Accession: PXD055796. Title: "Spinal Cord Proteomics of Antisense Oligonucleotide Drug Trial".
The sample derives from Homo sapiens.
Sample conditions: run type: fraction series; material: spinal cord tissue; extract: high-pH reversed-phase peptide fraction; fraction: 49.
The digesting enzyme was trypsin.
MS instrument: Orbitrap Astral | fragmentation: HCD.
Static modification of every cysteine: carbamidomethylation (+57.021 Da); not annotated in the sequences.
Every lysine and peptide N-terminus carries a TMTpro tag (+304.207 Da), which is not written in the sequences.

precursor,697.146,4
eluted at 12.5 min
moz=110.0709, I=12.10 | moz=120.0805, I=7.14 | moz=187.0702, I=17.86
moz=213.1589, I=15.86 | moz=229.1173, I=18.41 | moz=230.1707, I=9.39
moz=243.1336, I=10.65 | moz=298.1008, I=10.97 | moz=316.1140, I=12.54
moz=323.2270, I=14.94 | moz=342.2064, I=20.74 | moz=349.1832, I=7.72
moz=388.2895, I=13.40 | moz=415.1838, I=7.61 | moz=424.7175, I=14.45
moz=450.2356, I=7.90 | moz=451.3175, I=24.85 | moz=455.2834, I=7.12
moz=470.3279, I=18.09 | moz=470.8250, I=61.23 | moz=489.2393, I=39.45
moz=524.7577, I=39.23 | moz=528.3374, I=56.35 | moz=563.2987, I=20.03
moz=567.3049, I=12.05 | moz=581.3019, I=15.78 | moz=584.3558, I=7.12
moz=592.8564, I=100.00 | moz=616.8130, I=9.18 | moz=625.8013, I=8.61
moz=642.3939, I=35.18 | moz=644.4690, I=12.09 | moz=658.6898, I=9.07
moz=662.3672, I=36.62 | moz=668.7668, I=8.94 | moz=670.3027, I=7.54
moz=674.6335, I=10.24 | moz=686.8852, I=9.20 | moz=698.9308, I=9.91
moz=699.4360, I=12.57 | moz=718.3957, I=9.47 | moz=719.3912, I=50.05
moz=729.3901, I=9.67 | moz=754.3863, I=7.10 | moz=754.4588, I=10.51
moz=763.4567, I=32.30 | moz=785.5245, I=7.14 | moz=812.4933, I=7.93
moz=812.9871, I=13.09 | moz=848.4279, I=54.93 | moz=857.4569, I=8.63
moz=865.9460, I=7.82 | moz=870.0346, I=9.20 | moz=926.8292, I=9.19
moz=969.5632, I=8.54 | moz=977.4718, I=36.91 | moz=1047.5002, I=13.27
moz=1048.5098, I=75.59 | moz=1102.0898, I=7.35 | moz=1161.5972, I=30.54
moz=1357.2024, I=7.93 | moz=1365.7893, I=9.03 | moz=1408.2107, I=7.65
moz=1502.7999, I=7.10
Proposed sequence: EEVGEEAIVELVEN[Deamidated]GKK, near certain, 99%
PTMs: deamidation on N14
Calculated monoisotopic mass: 2784.5578 Da
Matched intensity: 65%
Backbone bonds with an ion: 14 of 16
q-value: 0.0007
Protein: Myosin-9 (MYH9, P35579)
Protein's organism: Homo sapiens
Annotation: {"int. GE": 187.0702, "int. IV": 213.1589, "int. EV": 229.1173, "int. EL": 243.1336, "int. GEE-H2O": 298.1008, "int. GEE": 316.1140, "int. EVGE": 415.1838, "y1": 451.3175, "int. IVEL": 455.2834, "y3^2": 470.8250, "y4^2": 528.3374, "b2": 563.2987, "y5-NH3^2": 584.3558, "y5^2": 592.8564, "y6^2": 642.3939, "b3": 662.3672, "y7^2": 698.9308, "y7^2+i": 699.4360, "b4": 719.3912, "y8-H2O^2": 754.4588, "y8^2": 763.4567, "y9^2": 812.9871, "b5": 848.4279, "y12^2": 969.5632, "b6": 977.4718, "b7": 1048.5098, "b8": 1161.5972, "b11": 1502.7999}